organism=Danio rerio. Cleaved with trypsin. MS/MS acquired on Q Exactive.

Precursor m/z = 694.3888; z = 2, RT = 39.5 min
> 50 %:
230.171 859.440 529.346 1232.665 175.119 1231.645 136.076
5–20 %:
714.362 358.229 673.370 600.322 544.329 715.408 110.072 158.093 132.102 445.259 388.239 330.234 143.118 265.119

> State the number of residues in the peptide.
Peptide length = 11 residues.

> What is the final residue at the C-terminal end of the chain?
It is arginine (R).

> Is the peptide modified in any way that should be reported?
Yes, record a TMT 6/10/11-plex tag on the N-terminus.

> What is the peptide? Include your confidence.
{"(+229.16)-QSVEADIAGLR": "99%"}

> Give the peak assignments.
cleaved tag (230.171); b6 (859.440); y5 (529.346); y1 (175.119); b1 (358.229); b4 (673.370); b3 (544.329); y7 (715.408); y1-NH3 (158.093); b2 (445.259); a1 (330.234)

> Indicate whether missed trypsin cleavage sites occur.
None were missed.

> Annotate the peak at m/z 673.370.
The signal at m/z 673.370 is annotated b4: the first 4 residues (QSVE), charge 1+.